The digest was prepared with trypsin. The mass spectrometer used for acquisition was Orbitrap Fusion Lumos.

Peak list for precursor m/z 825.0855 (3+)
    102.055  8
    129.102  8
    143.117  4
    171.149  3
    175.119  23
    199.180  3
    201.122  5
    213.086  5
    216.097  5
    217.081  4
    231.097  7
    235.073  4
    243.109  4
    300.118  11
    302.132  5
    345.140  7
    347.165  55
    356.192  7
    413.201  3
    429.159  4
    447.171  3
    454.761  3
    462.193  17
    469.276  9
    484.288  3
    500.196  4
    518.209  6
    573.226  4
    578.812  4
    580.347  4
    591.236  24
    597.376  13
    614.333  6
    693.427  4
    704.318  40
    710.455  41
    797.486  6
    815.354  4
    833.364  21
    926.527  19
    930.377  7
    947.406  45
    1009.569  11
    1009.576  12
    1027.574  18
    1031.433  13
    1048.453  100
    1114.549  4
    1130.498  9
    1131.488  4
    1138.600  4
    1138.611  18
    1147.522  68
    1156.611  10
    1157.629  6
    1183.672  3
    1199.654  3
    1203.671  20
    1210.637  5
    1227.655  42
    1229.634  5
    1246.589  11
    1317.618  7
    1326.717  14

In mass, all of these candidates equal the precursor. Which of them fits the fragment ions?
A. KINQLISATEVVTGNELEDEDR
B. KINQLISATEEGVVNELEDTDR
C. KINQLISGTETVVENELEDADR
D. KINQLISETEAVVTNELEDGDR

D = KINQLISETEAVVTNELEDGDR. b and y ions matched: 5 for A, 8 for B, 5 for C and 22 for D.

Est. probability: 0.99
Interpreted peaks: 175.12 (y_1); 347.17 (y_3); 462.19 (y_4); 591.24 (y_5); 704.32 (y_6); 833.36 (y_7); 947.41 (y_8); 1048.45 (y_9); 1147.52 (y_10); 1246.59 (y_11); 1317.62 (y_12); 484.29 (b_4); 597.38 (b_5); 710.46 (b_6); 797.49 (b_7); 926.53 (b_8); 1027.57 (b_9); 1156.61 (b_10); 578.81 (b_10(2+)); 1227.66 (b_11); 614.33 (b_11(2+)); 1326.72 (b_12); 573.23 (y_5-H2O); 815.35 (y_7-H2O); 930.38 (y_8-NH3); 1031.43 (y_9-NH3); 1130.50 (y_10-NH3); 580.35 (b_5-NH3); 693.43 (b_6-NH3); 454.76 (b_8-H2O(2+)); 1009.57 (b_9-H2O); 1138.61 (b_10-H2O); 1210.64 (b_11-NH3); 1199.65 (a_11); 201.12 (int. IS); 213.09 (int. ET-H2O); 216.10 (int. TN); 217.08 (int. SE); 231.10 (int. ET); 243.11 (int. NQ); 302.13 (int. TEA); 345.14 (int. TNE); 356.19 (int. INQ); 447.17 (int. SETE); 469.28 (int. INQL); 102.06 (immonium E)